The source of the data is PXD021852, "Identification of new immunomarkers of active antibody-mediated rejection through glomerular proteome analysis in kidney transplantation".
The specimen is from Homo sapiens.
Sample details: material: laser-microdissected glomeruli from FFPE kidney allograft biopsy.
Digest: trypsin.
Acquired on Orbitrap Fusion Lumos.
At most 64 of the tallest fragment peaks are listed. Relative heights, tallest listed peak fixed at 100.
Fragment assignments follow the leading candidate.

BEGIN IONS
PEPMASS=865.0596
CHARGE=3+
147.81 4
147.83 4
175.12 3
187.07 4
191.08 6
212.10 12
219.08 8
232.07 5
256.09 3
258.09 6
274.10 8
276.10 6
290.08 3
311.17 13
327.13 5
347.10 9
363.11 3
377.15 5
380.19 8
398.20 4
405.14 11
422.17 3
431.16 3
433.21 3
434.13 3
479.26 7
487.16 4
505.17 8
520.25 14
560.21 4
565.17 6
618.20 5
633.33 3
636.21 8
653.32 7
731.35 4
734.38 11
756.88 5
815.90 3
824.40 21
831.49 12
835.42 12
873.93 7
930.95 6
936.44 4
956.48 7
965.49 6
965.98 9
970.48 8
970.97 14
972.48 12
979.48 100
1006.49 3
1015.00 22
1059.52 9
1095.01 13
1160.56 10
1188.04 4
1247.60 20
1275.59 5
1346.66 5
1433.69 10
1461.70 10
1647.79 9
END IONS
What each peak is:
  175.12 y(1)
  433.21 y(5)
  520.25 y(6)
  633.33 y(7)
  734.38 y(8)
  835.42 y(9)
  972.48 y(10)
  1059.52 y(11)
  1160.56 y(12)
  1247.60 y(13)
  1346.66 y(14)
  1461.70 y(15)
  731.35 y(15)++
  1647.79 y(17)
  824.40 y(17)++
  873.93 y(18)++
  930.95 y(19)++
  979.48 y(20)++
  1015.00 y(21)++
  1095.01 y(22)++
  1188.04 y(24)++
  219.08 b(2)
  276.10 b(3)
  405.14 b(4)
  565.17 b(5)
  636.21 b(6)
  970.48 y(20)-H2O++
  970.97 y(20)-NH3++
  1006.49 y(21)-NH3++
  258.09 b(3)-H2O
  618.20 b(6)-H2O
  191.08 a(2)
  377.15 a(4)
  187.07 internal GE
  212.10 internal PN
  232.07 internal C(+57.02)A
  256.09 internal SGE-H2O
  274.10 internal SGE
  290.08 internal EC(+57.02)
  311.17 internal PNV
  347.10 internal GEC(+57.02)
  398.20 internal PNVS
  434.13 internal SGEC(+57.02)
Top hit: MSGEC(+57.02)APNVSVS(+27.99)VSTSHTTISGGGSR (prob. 75%); else MSGEC(+57.02)APNVS(+27.99)VSVSTSHTTISGGGSR (prob. 10%); else MSGEC(+57.02)APNVSVSVS(+27.99)TSHTTISGGGSR (prob. 5%)
Same sequence; the site is what is uncertain.
From protein: Keratin, type II cytoskeletal 1 (KRT1, P04264) | Protein's organism: Homo sapiens | Precursor neutral mass: 2592.157 Da